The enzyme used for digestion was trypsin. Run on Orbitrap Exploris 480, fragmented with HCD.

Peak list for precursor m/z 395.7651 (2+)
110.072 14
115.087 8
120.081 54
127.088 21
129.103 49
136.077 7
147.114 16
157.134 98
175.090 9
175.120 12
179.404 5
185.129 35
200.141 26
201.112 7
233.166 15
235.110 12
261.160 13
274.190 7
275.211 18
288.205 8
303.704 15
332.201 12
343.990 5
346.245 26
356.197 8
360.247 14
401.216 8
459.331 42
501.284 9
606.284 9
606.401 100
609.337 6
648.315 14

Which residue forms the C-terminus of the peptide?
It is lysine (K).

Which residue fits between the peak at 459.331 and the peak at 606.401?
Gap 147.070: phenylalanine (F), residue mass 147.068.

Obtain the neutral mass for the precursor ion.
Take the m/z, subtract 1.00728, multiply what remains by 2, and you get 789.516 Da.

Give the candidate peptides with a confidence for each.
ALFIAKK (prob. 99%)

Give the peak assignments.
606.401 y5, 157.134 a2, 120.081 F immonium, 129.103 y1-H2O, 459.331 y4, 185.129 b2, 346.245 y3, 200.141 AK internal, 275.211 y2, 147.114 y1, 233.166 LF-CO internal, 303.704 y5^2, 360.247 y6^2, 261.160 LF internal, 332.201 b3